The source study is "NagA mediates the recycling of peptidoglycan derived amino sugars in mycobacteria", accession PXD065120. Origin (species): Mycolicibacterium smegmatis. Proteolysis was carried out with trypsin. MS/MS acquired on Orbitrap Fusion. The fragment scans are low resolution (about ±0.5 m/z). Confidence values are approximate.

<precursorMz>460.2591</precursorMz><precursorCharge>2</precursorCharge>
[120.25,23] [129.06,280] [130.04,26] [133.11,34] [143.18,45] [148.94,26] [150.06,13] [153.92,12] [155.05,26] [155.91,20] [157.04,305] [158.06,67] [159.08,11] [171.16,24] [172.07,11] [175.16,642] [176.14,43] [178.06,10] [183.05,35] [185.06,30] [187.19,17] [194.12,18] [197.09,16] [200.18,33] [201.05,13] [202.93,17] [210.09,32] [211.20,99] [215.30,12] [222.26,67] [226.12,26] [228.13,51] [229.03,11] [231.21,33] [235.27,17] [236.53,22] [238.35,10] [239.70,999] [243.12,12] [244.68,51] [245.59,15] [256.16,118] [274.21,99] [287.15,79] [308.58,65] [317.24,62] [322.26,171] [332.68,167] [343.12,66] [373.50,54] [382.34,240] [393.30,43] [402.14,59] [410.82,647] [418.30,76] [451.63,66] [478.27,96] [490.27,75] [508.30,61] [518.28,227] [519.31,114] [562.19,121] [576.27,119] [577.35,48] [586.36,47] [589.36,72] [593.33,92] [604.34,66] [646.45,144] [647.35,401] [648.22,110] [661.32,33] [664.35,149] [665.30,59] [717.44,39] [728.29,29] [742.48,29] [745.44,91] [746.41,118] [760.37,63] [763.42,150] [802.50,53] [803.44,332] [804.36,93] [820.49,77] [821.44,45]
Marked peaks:
129.06: a2+
157.04: b2+
175.16: y1+
228.13: a3+
256.16: b3+
332.68: y5++
382.34: y6++
410.82: y7++
478.27: y3+
576.27: y4-NH3+
577.35: y4-NH3+ 13C
589.36: b6+
593.33: y4+
647.35: y5-NH3+
648.22: y5-NH3+ 13C
664.35: y5+
665.30: y5+ 13C
717.44: a7+
728.29: b7-NH3+
745.44: b7+
746.41: y6-NH3+
763.42: y6+
802.50: y7-H2O+
803.44: y7-NH3+
804.36: y7-NH3+ 13C
820.49: y7+
821.44: y7+ 13C
Interpretation: VGVADFRR - 0.99
Monoisotopic mass: 918.5035 Da | Bonds covered: 7 of 7 | Taxon: Mycolicibacterium smegmatis | Neutral mass: 918.504 Da | Residues the ladder does not order: none